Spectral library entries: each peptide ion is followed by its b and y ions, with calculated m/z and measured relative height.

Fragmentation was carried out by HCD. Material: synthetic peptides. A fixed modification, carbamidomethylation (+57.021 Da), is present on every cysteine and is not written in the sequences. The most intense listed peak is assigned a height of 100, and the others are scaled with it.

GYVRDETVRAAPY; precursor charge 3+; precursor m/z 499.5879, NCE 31
```text
182.081/7 <y1>
221.092/3 <b2>
279.134/19 <y2>
350.171/1 <y3>
360.669/1 <b6(2+)>
411.193/1 <b7(2+)>
538.778/8 <b9(2+)>
574.296/17 <b10(2+)>
577.309/4 <y5>
589.302/3 <y10(2+)>
591.289/2 <b5>
609.815/100 <b11(2+)>
638.836/19 <y11(2+)>
658.341/1 <b12(2+)>
676.378/3 <y6>
720.331/2 <b6>
777.425/1 <y7>
821.379/1 <b7>
920.447/1 <b8>
1021.495/1 <y9>
```

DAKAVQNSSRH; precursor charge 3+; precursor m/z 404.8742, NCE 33
```text
156.077/100 <y1>
187.071/12 <b2>
200.109/2 <y3(2+)>
243.140/2 <b5(2+)>
243.625/10 <y4(2+)>
300.646/3 <y5(2+)>
307.169/3 <b6(2+)>
312.178/8 <y2>
315.166/9 <b3>
364.190/3 <b7(2+)>
364.675/6 <y6(2+)>
386.203/43 <b4>
399.210/44 <y3>
414.210/7 <y7(2+)>
449.728/12 <y8(2+)>
485.272/38 <b5>
486.242/45 <y4>
513.776/15 <y9(2+)>
549.294/4 <y10(2+)>
600.285/48 <y5>
613.330/8 <b6>
728.343/12 <y6>
827.412/3 <y7>
898.449/2 <y8>
```

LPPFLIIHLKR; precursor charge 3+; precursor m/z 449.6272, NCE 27
```text
175.119/7 <y1>
211.144/12 <b2>
277.182/1 <y4(2+)>
303.214/2 <y2>
333.724/1 <y5(2+)>
390.266/1 <y6(2+)>
416.298/3 <y3>
446.808/8 <y7(2+)>
455.265/1 <b4>
520.342/7 <y8(2+)>
553.357/8 <y4>
568.349/2 <b5>
568.869/100 <y9(2+)>
617.395/16 <y10(2+)>
666.441/9 <y5>
681.433/2 <b6>
779.525/7 <y6>
892.609/6 <y7>
1039.677/2 <y8>
```

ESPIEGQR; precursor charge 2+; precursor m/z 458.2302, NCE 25
```text
175.119/6 <y1>
217.082/5 <b2>
303.178/2 <y2>
350.193/100 <y6(2+)>
360.199/17 <y3>
393.709/4 <y7(2+)>
489.242/29 <y4>
602.326/8 <y5>
699.378/18 <y6>
786.410/1 <y7>
```

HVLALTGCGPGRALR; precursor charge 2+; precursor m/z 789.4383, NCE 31
```text
175.119/100 <y1>
237.135/87 <b2>
421.256/24 <b4>
671.375/35 <y13(2+)>
1044.537/21 <y10>
1157.621/22 <y11>
1341.742/30 <y13>
1403.758/29 <b14>
```

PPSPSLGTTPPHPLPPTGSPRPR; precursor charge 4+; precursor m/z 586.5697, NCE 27
```text
175.119/1 <y1>
195.113/3 <b2>
282.145/4 <b3>
322.182/3 <y9(3+)>
392.228/4 <y11(3+)>
434.243/2 <y8(2+)>
437.914/3 <y12(3+)>
466.230/2 <b5>
482.770/41 <y9(2+)>
502.616/27 <y14(3+)>
539.312/4 <y10(2+)>
579.314/6 <b6>
585.301/39 <b12(2+)>
587.838/100 <y11(2+)>
588.988/4 <y17(3+)>
633.828/4 <b13(2+)>
636.335/3 <b7>
655.694/2 <y19(3+)>
656.368/7 <y12(2+)>
688.045/11 <y20(3+)>
690.370/5 <b14(2+)>
691.369/3 <b21(3+)>
704.894/10 <y13(2+)>
717.055/6 <y21(3+)>
737.383/2 <b8>
749.406/3 <y22(3+)>
753.420/9 <y14(2+)>
803.944/2 <y15(2+)>
838.430/18 <b9>
882.979/2 <y17(2+)>
964.532/2 <y9>
1169.595/4 <b12>
1174.669/2 <y11>
```

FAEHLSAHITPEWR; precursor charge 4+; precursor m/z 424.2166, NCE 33
```text
175.119/18 <y1>
219.113/5 <b2>
243.111/1 <b4(2+)>
294.150/31 <y4(2+)>
298.480/2 <b8(3+)>
344.674/3 <y5(2+)>
348.155/1 <b3>
361.198/60 <y2>
369.858/1 <b10(3+)>
445.223/4 <b12(3+)>
447.217/18 <b8(2+)>
449.570/5 <y11(3+)>
469.746/5 <y7(2+)>
485.214/5 <b4>
490.241/15 <y3>
492.585/1 <y12(3+)>
505.264/2 <y8(2+)>
516.264/3 <y13(3+)>
548.780/3 <y9(2+)>
554.283/2 <b10(2+)>
587.294/100 <y4>
598.298/4 <b5>
605.322/8 <y10(2+)>
667.330/2 <b12(2+)>
673.852/3 <y11(2+)>
685.330/3 <b6>
688.341/37 <y5>
756.367/12 <b7>
801.425/13 <y6>
893.426/4 <b8>
938.484/1 <y7>
1009.521/1 <y8>
1096.553/2 <y9>
```

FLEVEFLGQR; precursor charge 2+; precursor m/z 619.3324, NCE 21
```text
175.119/7 <y1>
261.160/84 <b2>
303.178/7 <y2>
360.199/55 <y3>
375.201/1 <y6(2+)>
390.202/60 <b3>
424.735/1 <y7(2+)>
473.283/23 <y4>
489.271/41 <b4>
545.798/10 <y9(2+)>
618.313/22 <b5>
620.352/52 <y5>
749.394/75 <y6>
765.382/12 <b6>
848.462/60 <y7>
878.466/17 <b7>
935.487/3 <b8>
977.505/100 <y8>
1063.546/2 <b9>
1090.589/4 <y9>
```

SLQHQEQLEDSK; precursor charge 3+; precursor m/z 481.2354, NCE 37
```text
147.113/23 <y1>
201.123/18 <b2>
234.145/100 <y2>
296.153/1 <y5(2+)>
297.653/1 <b5(2+)>
329.182/1 <b3>
349.172/31 <y3>
360.182/1 <y6(2+)>
362.175/3 <b6(2+)>
426.204/1 <b7(2+)>
466.241/6 <b4>
478.214/28 <y4>
557.262/8 <y9(2+)>
591.298/27 <y5>
594.299/8 <b5>
604.781/3 <b10(2+)>
621.291/1 <y10(2+)>
677.833/1 <y11(2+)>
719.357/6 <y6>
723.342/9 <b6>
848.400/8 <y7>
851.401/5 <b7>
976.458/6 <y8>
1113.517/1 <y9>
```

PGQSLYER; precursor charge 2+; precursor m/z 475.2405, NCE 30
```text
155.081/27 <b2>
175.119/19 <y1>
283.140/28 <b3>
304.162/7 <y2>
370.172/7 <b4>
398.203/2 <y6(2+)>
467.225/29 <y3>
483.256/3 <b5>
580.309/19 <y4>
667.341/56 <y5>
795.400/28 <y6>
852.421/100 <y7>
```

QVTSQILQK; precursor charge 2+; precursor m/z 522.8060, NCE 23
```text
147.113/22 <y1>
228.134/26 <b2>
275.171/21 <y2>
315.203/1 <y5(2+)>
329.182/4 <b3>
358.719/5 <y6(2+)>
388.255/26 <y3>
409.243/35 <y7(2+)>
416.214/2 <b4>
458.777/1 <y8(2+)>
501.340/23 <y4>
544.273/1 <b5>
629.398/20 <y5>
657.357/2 <b6>
716.430/39 <y6>
770.441/2 <b7>
817.478/100 <y7>
898.499/3 <b8>
916.546/5 <y8>
```

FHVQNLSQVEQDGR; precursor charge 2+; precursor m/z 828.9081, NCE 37
```text
175.119/13 <y1>
232.140/35 <y2>
285.135/100 <b2>
347.167/6 <y3>
384.203/31 <b3>
475.226/8 <y4>
604.269/7 <y5>
918.428/17 <y8>
1031.512/10 <y9>
1145.555/20 <y10>
1273.613/24 <y11>
1372.682/28 <y12>
```

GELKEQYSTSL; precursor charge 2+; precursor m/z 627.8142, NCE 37
```text
132.102/53 <y1>
187.071/39 <b2>
219.134/100 <y2>
300.155/12 <b3>
320.182/9 <y3>
343.179/5 <b6(2+)>
428.250/7 <b4>
557.293/15 <b5>
685.352/43 <b6>
848.415/21 <b7>
935.447/6 <b8>
955.473/7 <y8>
```

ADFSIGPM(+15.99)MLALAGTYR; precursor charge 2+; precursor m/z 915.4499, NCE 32
```text
175.119/25 <y1>
334.140/20 <b3>
421.172/25 <b4>
496.251/26 <y4>
567.289/27 <y5>
620.315/31 <y11(2+)>
680.373/21 <y6>
751.410/63 <y7>
864.494/46 <y8>
995.534/25 <y9>
1142.570/14 <y10>
1239.622/37 <y11>
1296.644/100 <y12>
```